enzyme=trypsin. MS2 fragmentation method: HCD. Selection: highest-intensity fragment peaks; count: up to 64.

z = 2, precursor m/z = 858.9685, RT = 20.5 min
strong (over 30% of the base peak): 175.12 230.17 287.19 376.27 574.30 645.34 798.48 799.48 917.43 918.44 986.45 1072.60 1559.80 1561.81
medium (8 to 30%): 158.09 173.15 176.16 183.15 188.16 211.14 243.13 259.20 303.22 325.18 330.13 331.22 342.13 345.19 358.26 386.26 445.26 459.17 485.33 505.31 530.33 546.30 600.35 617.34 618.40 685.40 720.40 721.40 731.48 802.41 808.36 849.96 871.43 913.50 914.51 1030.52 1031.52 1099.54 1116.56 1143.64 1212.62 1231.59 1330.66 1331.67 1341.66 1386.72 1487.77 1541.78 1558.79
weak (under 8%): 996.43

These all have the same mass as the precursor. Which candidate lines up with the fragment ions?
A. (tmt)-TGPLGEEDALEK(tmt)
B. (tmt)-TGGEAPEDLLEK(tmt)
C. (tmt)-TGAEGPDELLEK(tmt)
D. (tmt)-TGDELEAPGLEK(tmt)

Select B ((tmt)-TGGEAPEDLLEK(tmt)). The number of matched b and y ions is 9 for A, 16 for B, 12 for C and 8 for D.

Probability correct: 99%
Peak annotations: tag ion (230.17) | b8 (986.45) | b4 (574.30) | b5 (645.34) | y7 (1072.60) | y1 (376.27) | y4 (731.48) | b9 (1099.54) | y1-H2O (358.26) | y2 (505.31) | a4 (546.30) | precursor-H2O++ (849.96) | y3 (618.40) | b1 (331.22) | a5 (617.34) | y8 (1143.64) | b10 (1212.62) | b11 (1341.66) | b3 (445.26) | a1 (303.22) | y11 (1386.72) | b7 (871.43) | PED internal (342.13)